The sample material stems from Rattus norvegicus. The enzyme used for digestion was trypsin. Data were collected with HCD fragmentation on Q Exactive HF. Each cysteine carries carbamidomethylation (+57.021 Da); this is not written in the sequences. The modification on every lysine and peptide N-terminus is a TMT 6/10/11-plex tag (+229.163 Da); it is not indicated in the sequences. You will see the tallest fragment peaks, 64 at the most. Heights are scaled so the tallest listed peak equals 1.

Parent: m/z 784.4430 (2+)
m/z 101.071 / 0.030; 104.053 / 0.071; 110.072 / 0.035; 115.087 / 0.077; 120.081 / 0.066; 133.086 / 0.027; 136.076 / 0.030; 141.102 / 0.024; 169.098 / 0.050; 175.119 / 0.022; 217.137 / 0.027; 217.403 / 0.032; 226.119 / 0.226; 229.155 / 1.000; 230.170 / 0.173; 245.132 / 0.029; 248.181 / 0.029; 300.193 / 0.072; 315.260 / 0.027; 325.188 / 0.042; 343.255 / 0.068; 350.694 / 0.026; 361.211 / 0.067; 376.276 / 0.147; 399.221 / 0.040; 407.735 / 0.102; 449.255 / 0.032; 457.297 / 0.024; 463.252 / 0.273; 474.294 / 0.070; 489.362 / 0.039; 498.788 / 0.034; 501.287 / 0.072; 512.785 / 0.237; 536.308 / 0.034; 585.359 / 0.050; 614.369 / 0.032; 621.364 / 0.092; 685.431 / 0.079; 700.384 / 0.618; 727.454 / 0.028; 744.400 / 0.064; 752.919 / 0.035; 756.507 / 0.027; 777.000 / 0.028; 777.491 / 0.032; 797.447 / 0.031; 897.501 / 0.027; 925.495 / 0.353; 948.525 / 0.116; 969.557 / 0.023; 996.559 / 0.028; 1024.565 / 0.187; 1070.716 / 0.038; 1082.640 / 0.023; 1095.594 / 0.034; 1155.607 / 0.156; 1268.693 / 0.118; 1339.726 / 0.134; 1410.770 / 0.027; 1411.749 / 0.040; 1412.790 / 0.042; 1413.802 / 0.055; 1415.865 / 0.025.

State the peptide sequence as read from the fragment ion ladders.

The precursor at m/z 784.4430 with charge 2+ has a neutral mass of 1566.871 Da.

b ions in order from the N-terminus, measured from a proton (1.007):
b1 343.255: +342.248 = L/I with the terminal +229.16
b2 457.297: +114.042 = N
b3 585.359: +128.062 = Q
b4 700.384: +115.025 = D
b6 925.495: +225.111 = a gap (could be P + Q, in either order)
b7 1024.565: +99.070 = V
b8 1155.607: +131.042 = M
b9 1268.693: +113.086 = L/I
b10 1339.726: +71.033 = A
Going from the last b ion to the whole peptide (MH+ minus water): 210.14 = a gap (could be L/I + P, in either order)

Partial sequence: LNQD(225.111 Da)VMLA(210.14 Da). L = Leu or Ile.

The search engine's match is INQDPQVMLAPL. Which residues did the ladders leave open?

Gap 225.111 -> PQ (225.111)
Gap 210.14 -> PL (210.137)
Whole peptide: calculated 1566.864 Da, measured 1566.871.

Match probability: 99%
What each peak is: [(101.071, "imm(Q)"), (104.053, "imm(M)"), (141.102, "int. AP-28"), (169.098, "int. AP"), (217.137, "int. ML-28"), (226.119, "int. PQ"), (229.155, "y(2)"), (230.170, "tag ion"), (245.132, "int. ML"), (300.193, "y(3)"), (315.260, "a(1)"), (325.188, "int. PQV"), (343.255, "b(1)"), (457.297, "b(2)"), (585.359, "b(3)"), (700.384, "b(4)"), (897.501, "a(6)"), (925.495, "b(6)"), (1024.565, "b(7)"), (1155.607, "b(8)"), (1268.693, "b(9)"), (1339.726, "b(10)")]